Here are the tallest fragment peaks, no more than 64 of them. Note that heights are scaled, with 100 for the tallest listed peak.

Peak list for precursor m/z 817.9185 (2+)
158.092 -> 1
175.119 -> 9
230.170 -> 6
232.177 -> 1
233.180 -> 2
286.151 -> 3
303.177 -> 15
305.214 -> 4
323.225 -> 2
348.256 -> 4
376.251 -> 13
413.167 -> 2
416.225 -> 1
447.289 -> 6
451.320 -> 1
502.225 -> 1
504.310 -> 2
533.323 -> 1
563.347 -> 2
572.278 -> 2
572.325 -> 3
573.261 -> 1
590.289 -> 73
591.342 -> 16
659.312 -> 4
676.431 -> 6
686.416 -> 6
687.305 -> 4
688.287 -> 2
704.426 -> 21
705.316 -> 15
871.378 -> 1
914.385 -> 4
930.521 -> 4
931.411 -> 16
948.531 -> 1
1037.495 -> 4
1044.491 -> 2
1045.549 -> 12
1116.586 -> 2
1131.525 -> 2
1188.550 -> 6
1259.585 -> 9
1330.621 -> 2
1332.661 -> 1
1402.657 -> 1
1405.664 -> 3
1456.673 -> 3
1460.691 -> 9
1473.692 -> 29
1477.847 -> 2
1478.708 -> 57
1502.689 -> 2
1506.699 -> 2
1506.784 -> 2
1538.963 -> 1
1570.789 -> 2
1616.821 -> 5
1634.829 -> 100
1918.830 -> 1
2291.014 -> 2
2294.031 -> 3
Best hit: [TMTpro]-AAGSIPEN[Deamidated]ASEQR, 99%
Modifications: a TMTpro tag on the N-terminus and deamidation on N8 | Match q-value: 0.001 | Taxon: Python bivittatus
Fragment assignments:
ion	m/z
y1-NH3	158.092
y1	175.119
y2-NH3	286.151
y2	303.177
cleaved tag	305.214
a1	348.256
b1	376.251
PEN[Deamidated]A internal	413.167
b2	447.289
y4-NH3	502.225
b3	504.310
a4	563.347
y5-H2O	572.278
y5-NH3	573.261
y5	590.289
b4	591.342
a5	676.431
b5-H2O	686.416
y6-H2O	687.305
y6-NH3	688.287
b5	704.426
y6	705.316
y8-NH3	914.385
b7	930.521
y8	931.411
y9	1044.491
b8	1045.549
b9	1116.586
y10	1131.525
y11	1188.550
y12	1259.585
b11	1332.661
p	1634.829

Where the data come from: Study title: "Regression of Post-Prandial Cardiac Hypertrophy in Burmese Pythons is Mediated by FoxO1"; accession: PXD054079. Species of origin: Python bivittatus. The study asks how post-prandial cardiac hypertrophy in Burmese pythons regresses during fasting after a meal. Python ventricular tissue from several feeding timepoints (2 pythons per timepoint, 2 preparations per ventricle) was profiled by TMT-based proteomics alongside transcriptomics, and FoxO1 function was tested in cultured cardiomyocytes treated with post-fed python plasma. Sample details: material: heart ventricle tissue; mixed: pooled feeding timepoints (TMT multiplex). Digestion of the proteins employed trypsin. Instrument: Q Exactive HF-X. Note that fragments of known charge are reported as if singly charged.